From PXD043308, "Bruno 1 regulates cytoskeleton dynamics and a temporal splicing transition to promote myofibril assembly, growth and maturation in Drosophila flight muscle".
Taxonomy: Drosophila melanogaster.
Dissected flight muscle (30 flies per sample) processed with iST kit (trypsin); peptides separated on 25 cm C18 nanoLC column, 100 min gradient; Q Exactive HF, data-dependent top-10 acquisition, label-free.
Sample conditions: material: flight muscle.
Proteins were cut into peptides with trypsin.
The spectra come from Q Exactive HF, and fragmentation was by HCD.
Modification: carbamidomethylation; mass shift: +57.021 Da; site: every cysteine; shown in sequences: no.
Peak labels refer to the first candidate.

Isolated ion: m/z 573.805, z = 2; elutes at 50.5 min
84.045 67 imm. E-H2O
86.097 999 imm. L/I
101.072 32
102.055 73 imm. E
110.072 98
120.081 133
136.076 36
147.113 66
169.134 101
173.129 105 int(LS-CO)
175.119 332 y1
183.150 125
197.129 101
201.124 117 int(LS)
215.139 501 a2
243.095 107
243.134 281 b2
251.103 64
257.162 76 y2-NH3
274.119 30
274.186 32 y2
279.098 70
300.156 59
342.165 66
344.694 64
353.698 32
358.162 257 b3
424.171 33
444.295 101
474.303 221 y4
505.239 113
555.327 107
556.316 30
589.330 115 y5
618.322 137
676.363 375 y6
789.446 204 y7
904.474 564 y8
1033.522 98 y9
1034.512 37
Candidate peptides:
1) LEDLSDSIVR	0.99
Calculated mass: 1145.5928 Da; Explained intensity: 72%; Bond coverage: 8 of 9; From protein: Transmembrane emp24 domain-containing protein bai (bai, Q8SXY6); Residues: 141-150; Observed mass: 1145.595 Da